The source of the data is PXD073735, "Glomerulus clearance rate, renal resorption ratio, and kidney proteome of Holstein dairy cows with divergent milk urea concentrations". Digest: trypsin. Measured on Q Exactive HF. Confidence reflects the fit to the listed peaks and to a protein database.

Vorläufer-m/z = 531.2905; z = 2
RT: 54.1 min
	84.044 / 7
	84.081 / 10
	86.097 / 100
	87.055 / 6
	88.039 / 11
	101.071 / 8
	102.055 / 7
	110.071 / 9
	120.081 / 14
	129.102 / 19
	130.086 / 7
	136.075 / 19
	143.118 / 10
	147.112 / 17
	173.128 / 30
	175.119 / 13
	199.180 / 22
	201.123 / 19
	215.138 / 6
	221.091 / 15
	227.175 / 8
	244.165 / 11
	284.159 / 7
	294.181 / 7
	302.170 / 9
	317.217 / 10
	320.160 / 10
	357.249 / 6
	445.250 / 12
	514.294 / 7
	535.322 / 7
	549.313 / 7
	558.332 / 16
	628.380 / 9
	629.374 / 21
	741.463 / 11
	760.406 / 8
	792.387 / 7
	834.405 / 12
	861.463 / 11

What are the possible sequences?
SLTMALAAGAR
Certainty: 99%

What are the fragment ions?
y1+ = 175.12; y5+ = 445.25; y6+ = 558.33; y7+ = 629.37; y8+ = 760.41; y9+ = 861.46; b2+ = 201.12; b3+ = 302.17; b3-H2O+ = 284.16; a2+ = 173.13; int(LT) = 215.14; immonium L/I = 86.10